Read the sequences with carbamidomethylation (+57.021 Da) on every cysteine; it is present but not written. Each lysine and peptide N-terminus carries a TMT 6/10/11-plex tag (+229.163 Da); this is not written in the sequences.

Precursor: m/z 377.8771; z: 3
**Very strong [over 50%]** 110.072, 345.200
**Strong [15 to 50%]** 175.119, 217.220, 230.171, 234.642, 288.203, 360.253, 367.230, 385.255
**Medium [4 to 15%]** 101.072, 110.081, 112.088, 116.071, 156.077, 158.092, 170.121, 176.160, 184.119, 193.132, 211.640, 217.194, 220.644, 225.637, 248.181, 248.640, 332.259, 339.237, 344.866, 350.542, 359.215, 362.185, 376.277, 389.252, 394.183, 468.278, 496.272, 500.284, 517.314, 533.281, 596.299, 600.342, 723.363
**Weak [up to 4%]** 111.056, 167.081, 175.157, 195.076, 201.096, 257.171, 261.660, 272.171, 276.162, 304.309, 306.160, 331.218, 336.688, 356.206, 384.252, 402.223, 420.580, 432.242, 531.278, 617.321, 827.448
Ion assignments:
101.072: imm. Q
110.072: imm. H
112.088: imm. R-NH3
158.092: y1-NH3
175.119: y1
184.119: b1++
225.637: b2-H2O++
230.171: cleaved tag
234.642: b2++
288.203: y2
339.237: a1
367.230: b1
389.252: y3
468.278: b2
500.284: y4-NH3
517.314: y4
Assignment: HTM[Oxidation]QTIR
Match probability: 99%
Mods: oxidation on M3; Elemental formula: C44[13C]4H83N14[15N]O14S; Error: +2.3 ppm; Explained intensity: 48%; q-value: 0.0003; Order not shown by the fragments: none

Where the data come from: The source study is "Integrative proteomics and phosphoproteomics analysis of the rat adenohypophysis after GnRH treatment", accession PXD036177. Source organism: Rattus norvegicus. The sample: material: adenohypophysis; multiplexed conditions: negative control and GnRH (gonadorelin) treated. The digestion used trypsin. Instrument and fragmentation method: Q Exactive HF, HCD.